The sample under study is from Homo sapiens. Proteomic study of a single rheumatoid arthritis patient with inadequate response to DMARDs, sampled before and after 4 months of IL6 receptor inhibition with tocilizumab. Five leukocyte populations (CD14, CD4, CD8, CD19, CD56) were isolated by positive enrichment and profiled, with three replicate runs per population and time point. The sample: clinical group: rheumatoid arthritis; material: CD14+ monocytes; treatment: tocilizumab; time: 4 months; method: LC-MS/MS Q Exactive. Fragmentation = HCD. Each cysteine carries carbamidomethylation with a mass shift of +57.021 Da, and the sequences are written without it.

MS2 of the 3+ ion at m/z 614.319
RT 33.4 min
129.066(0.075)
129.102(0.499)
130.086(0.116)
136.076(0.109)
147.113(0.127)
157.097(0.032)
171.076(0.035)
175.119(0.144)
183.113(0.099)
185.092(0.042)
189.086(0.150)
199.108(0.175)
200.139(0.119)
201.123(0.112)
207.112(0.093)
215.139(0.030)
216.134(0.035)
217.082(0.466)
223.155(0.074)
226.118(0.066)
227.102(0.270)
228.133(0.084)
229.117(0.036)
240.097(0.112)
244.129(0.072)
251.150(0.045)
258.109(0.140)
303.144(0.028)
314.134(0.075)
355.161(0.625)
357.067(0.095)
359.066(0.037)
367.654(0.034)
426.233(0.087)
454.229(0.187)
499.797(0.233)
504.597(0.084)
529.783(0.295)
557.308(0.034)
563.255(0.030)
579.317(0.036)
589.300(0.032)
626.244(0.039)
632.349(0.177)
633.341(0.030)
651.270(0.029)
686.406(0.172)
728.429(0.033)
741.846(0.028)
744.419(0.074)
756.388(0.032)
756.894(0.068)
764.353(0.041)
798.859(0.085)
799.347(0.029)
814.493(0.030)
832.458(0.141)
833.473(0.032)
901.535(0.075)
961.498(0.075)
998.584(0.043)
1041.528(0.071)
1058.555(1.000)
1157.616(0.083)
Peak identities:
175.119 → y1
632.349 → y5
832.458 → y7
961.498 → y8
1058.555 → y9
529.783 → y9++
1157.616 → y10
579.317 → y10++
756.388 → y13++
504.597 → y13+++
217.082 → b2
1041.528 → y9-NH3
189.086 → a2
314.134 → int(PES)
355.161 → int(PEQ)
454.229 → int(PEQV)
Candidate: TDLPEQVPESISNQKR (confidence 99%)
Modified residues: none; Molecular formula: C77H129N23O29; Calculated monoisotopic mass: 1839.9327 Da; Explained intensity: 48%; Protein match: Beta-1-syntrophin (SNTB1, Q13884); Protein positions: 96-111; Protein's organism: Homo sapiens; Residues whose order the peaks leave open: T1-D2, P4-Q6, S10-I11, S12-K15